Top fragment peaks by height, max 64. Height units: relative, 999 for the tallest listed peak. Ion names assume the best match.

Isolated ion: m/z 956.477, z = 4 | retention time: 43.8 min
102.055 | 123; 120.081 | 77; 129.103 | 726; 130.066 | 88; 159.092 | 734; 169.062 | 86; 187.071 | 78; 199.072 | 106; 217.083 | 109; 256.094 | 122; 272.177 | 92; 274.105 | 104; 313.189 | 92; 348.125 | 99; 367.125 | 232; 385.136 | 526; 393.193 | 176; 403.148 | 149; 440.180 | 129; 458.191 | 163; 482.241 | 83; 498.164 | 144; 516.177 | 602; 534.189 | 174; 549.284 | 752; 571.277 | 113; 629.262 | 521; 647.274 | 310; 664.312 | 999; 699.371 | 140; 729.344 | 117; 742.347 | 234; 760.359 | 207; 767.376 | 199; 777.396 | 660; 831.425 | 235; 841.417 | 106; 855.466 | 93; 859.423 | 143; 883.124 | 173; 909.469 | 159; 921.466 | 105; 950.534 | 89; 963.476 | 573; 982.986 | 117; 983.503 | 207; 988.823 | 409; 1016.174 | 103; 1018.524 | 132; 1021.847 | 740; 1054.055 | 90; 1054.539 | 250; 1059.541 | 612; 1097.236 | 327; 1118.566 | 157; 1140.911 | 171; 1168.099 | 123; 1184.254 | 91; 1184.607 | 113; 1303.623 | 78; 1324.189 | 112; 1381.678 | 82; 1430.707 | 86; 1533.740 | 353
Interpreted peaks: 664.312 y6, 549.284 y5, 1021.847 y29^3, 159.092 imm(W), 777.396 y7, 1059.541 y30^3, 516.177 b5-H2O, 963.476 y8, 385.136 b4-H2O, 629.262 b6-H2O, 988.823 y28^3, 1533.740 y14, 1097.236 y31^3, 647.274 b6, 831.425 y15^2, 742.347 b7-H2O, 760.359 b7, 767.376 y14^2, 393.193 y3, 534.189 b5, 883.124 y25^3, 1140.911 y32^3, 909.469 y17^2, 1118.566 y21^2, 403.148 b4, 859.423 b8, 1018.524 y19^2, 102.055 a1, 1168.099 y22^2, 256.094 b3-H2O, 571.277 internal-PEGTSV, 1324.189 y25^2, 217.083 internal-SE, 841.417 b8-H2O, 199.072 internal-SE-H2O, 921.466 y26^3, 274.105 b3, 1016.174 b29^3, 348.125 internal-SEM, 313.189 internal-PSK, 169.062 b2-H2O, 1430.707 b28^2, 482.241 y8^2, 187.071 b2, 120.081 imm(F)
Shortlist:
1. EGSEMLIVSDDPSKVEAAFGVKPEGTSVWLDGVMSR | near certain
Matched intensity: 80%; Backbone bonds with an ion: 20 of 35; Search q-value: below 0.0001; Protein match: inorganic diphosphatase (ppaC, Q72BJ9); Taxon: Nitratidesulfovibrio vulgaris; Measured neutral mass: 3821.879 Da

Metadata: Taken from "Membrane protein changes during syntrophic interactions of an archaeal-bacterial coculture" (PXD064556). The study covers Nitratidesulfovibrio vulgaris str. Hildenborough and Methanococcus maripaludis S2. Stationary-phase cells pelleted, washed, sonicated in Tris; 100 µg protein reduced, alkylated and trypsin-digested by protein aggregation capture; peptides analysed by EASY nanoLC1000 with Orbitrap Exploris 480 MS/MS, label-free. The sample: material: whole cells; medium: CCMA medium, anaerobic, 37 °C; time: stationary phase. Protein digestion was performed with trypsin. The measurements used Orbitrap Exploris 480 as the mass spectrometer and HCD for fragmentation.